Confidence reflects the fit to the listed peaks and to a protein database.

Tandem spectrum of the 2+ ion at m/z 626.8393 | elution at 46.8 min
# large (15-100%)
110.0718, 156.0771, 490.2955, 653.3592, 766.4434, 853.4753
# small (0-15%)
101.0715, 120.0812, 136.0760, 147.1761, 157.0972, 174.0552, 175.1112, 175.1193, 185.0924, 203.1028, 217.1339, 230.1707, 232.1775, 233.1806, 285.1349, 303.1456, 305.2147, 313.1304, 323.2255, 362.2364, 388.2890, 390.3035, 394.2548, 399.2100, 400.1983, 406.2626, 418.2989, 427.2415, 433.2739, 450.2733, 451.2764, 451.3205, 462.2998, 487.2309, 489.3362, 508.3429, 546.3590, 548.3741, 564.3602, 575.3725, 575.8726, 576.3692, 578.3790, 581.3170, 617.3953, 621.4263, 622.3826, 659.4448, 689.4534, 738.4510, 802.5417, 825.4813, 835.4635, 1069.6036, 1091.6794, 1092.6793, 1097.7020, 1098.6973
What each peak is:
156.0771  y1
303.1456  y2
400.1983  y3
487.2309  y4
362.2364  b1
490.2955  b2
653.3592  b3
766.4434  b4
853.4753  b5
285.1349  y2-H2O
835.4635  b5-H2O
462.2998  a2
738.4510  a4
825.4813  a5
157.0972  internal SP-CO
185.0924  internal SP
101.0715  imm(Q)
110.0718  imm(H)
120.0812  imm(F)
136.0760  imm(Y)
305.2147  tag ion
Assignment: [TMTpro]-GQYISPFH
Confidence in the match: firm
Not ruled out: nothing close
Molecular formula: C53[13C]7H86N12[15N]2O15 | Calculated monoisotopic mass: 1251.6573 Da | Backbone bonds with an ion: 7 of 7 | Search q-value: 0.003 | Measured neutral mass: 1251.664 Da

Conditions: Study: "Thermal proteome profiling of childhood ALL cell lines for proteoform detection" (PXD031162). Organism(s): Homo sapiens. Sample conditions: material: cells; health: childhood B cell precursor acute lymphoblastic leukemia; extract: soluble protein after heat treatment; fraction: 55. Protease used: trypsin. Instrument = Q Exactive HF; fragmentation = HCD.